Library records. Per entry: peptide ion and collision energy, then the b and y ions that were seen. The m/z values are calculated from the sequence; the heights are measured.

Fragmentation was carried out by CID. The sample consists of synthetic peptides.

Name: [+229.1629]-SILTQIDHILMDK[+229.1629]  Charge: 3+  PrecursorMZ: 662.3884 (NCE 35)
317.202	1	b1
376.276	33	y1
424.759	1	y5++
430.286	1	b2
491.303	22	y2
493.289	18	y6++
543.370	6	b3
550.802	6	y7++
569.327	100	b8++
607.344	5	y8++
622.343	38	y3
625.869	96	b9++
644.418	18	b4
682.411	38	b10++
721.897	2	y10++
735.427	73	y4
747.931	8	b11++
772.477	7	b5
805.445	19	b12++
848.511	14	y5
885.561	5	b6
985.570	3	y6
1000.588	18	b7
1100.597	1	y7
1137.646	2	b8

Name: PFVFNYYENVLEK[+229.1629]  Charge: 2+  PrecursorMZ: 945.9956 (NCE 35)
344.197	14	b3
376.276	75	y1
491.265	11	b4
505.318	50	y2
562.313	7	y7++
605.308	18	b5
618.402	71	y3
700.867	21	y9++
717.471	29	y4
768.372	29	b6
774.401	32	y10++
823.935	61	y11++
831.514	57	y5
897.469	50	y12++
931.435	86	b7
960.556	39	y6
1060.477	25	b8
1123.620	100	y7
1174.520	4	b9
1273.589	32	b10
1286.683	61	y8
1386.673	21	b11
1400.726	57	y9
1515.715	36	b12
1547.794	68	y10

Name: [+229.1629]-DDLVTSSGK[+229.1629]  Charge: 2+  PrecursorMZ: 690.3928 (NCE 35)
345.197	21	b1
376.276	18	y1
433.297	14	y2
460.224	100	b2
460.784	17	y7++
518.298	2	y8++
520.329	18	y3
573.308	45	b3
607.361	29	y4
672.377	58	b4
708.409	63	y5
773.424	12	b5
807.477	36	y6
860.456	7	b6
920.561	68	y7
947.488	6	b7
1004.510	5	b8
1035.588	18	y8

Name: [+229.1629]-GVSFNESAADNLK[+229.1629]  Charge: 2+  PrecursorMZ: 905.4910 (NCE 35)
287.192	5	b1
376.276	25	y1
386.260	13	b2
473.292	10	b3
489.360	9	y2
603.403	100	y3
620.361	9	b4
718.430	15	y4
734.403	16	b5
789.467	19	y5
860.504	11	y6
863.446	34	b6
947.536	30	y7
950.478	9	b7
1021.515	12	b8
1076.578	9	y8
1092.552	15	b9
1190.621	21	y9
1207.579	94	b10
1321.622	13	b11
1337.690	10	y10
1424.722	21	y11
1434.706	15	b12
1523.790	3	y12

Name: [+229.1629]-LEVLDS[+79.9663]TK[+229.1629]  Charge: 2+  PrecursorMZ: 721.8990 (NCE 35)
343.254	18	b1
376.276	46	y1
436.720	2	y5++
472.297	16	b2
477.323	32	y2
486.254	6	y6++
550.776	7	y7++
571.365	12	b3
644.322	100	y3
684.449	34	b4
759.349	6	y4
799.476	45	b5
872.433	8	y5
966.475	6	b6
971.501	6	y6
1067.522	7	b7
1100.544	9	y7

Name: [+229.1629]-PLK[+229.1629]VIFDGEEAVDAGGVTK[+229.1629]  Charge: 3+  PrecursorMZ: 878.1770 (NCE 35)
345.721	2	y5++
376.276	29	y1
399.286	5	b3++
448.820	5	b4++
477.323	27	y2
505.362	7	b5++
576.392	10	y3
578.897	7	b6++
588.327	5	y10++
633.413	17	y4
636.410	49	b7++
664.921	5	b8++
681.359	2	y12++
690.435	37	y5
729.442	22	b9++
761.472	37	y6
793.963	41	b10++
797.565	5	b3
812.407	7	y14++
829.482	78	b11++
879.016	5	b12++
896.633	5	b4
936.530	71	b13++
972.048	49	b14++
975.567	12	y8
1000.559	34	b15++
1009.717	7	b5
1029.070	29	b16++
1046.604	10	y9
1078.604	100	b17++
1129.128	22	b18++
1156.786	5	b6
1175.647	5	y10
1271.813	5	b7
1361.711	12	y12

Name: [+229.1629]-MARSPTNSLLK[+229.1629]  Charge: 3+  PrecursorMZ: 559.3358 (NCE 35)
294.678	19	b3++
338.194	12	b4++
345.242	4	y4++
361.211	4	b1
376.276	75	y1
432.248	6	b2
437.244	8	b6++
489.360	100	y2
494.266	23	b7++
501.313	4	y7++
537.782	81	b8++
544.829	79	y8++
588.349	4	b3
594.324	40	b9++
602.444	31	y3
658.398	33	y10++
689.476	19	y4
803.519	10	y5
873.481	6	b6
1001.619	8	y7
1088.651	2	y8
1300.724	2	b10

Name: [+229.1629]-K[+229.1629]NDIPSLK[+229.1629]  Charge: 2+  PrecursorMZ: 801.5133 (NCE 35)
376.276	17	y1
465.295	2	b4++
489.360	6	y2
557.337	3	b6++
576.392	4	y3
587.428	12	b1
613.879	2	b7++
673.445	56	y4
701.471	8	b2
786.529	91	y5
816.498	100	b3
901.556	8	y6
929.582	36	b4
1015.599	13	y7
1113.667	6	b6
1226.751	14	b7

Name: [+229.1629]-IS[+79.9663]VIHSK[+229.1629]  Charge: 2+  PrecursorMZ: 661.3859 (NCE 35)
343.254	55	b1
376.276	81	y1
430.236	13	b5++
463.308	73	y2
473.752	34	b6++
490.262	5	y6++
510.253	29	b2
600.367	100	y3
609.321	31	b3
713.451	83	y4
722.405	54	b4
812.519	69	y5
859.464	29	b5
946.496	11	b6
979.518	17	y6

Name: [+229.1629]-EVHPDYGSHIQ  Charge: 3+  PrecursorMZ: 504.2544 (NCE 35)
147.076	4	y1
260.160	9	y2
298.174	7	b3++
359.213	8	b1
397.219	2	y3
404.214	18	b5++
458.712	100	y8++
484.251	4	y4
485.745	4	b6++
514.256	3	b7++
541.273	4	y5
557.772	5	b8++
576.775	4	y10++
595.340	57	b3
626.301	52	b9++
682.843	43	b10++
692.393	2	b4
704.336	12	y6
807.420	2	b5
819.363	4	y7
916.416	7	y8
1114.537	2	b8

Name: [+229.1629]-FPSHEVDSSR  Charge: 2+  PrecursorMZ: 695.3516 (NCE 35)
349.183	62	y3
377.239	35	b1
414.216	9	b5++
415.194	2	y7++
464.210	8	y4
474.291	3	b2
507.236	9	y9++
521.264	12	b7++
561.323	6	b3
563.278	16	y5
564.780	8	b8++
608.296	3	b9++
698.382	2	b4
827.425	18	b5
829.380	7	y7
916.412	4	y8
926.493	7	b6
1013.465	100	y9
1041.520	57	b7
1128.552	2	b8
1215.584	5	b9

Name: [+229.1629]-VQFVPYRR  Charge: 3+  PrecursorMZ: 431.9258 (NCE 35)
166.114	1	y2++
175.119	27	y1
247.645	3	y3++
296.172	77	y4++
329.239	6	b1
331.220	4	y2
345.706	11	y5++
419.240	7	y6++
457.297	57	b2
483.269	6	y7++
494.283	7	y3
560.329	33	b7++
591.336	100	y4
604.366	98	b3
690.405	2	y5
703.434	26	b4
963.550	1	b6

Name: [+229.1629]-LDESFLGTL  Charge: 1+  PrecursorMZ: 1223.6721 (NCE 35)
343.254	1	b1
458.281	26	b2
587.324	24	b3
674.356	26	b4
821.424	71	b5
934.508	100	b6
991.530	55	b7
1092.578	75	b8

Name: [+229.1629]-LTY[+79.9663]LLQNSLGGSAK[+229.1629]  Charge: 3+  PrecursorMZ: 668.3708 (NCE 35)
343.254	5	b1
376.276	67	y1
381.240	4	y6++
424.756	4	y7++
444.302	2	b2
447.313	39	y2
481.777	7	y8++
534.345	20	y3
545.806	11	y9++
591.366	32	y4
602.348	9	y10++
648.388	100	y5
658.890	39	y11++
687.332	6	b3
761.472	13	y6
780.405	9	y12++
800.416	17	b4
848.504	6	y7
913.500	24	b5
962.547	4	y8
1041.558	20	b6
1090.605	1	y9
1155.601	4	b7
1242.633	3	b8